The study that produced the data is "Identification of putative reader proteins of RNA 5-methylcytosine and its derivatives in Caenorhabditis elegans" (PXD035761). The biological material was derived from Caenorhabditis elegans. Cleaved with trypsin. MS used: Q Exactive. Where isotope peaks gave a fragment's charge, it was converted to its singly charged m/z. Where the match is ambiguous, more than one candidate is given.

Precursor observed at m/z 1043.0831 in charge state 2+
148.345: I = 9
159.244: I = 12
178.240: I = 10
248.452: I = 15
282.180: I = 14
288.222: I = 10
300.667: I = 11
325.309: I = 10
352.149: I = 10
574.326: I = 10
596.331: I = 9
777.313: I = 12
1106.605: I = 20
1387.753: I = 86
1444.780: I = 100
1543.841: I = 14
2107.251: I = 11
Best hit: VTVLEVGPAIEPTQLVYTR [about even]
Peak annotations: b3-H2O at 282.180, y9 at 1106.605, y12 at 1387.753, y13 at 1444.780, y14 at 1543.841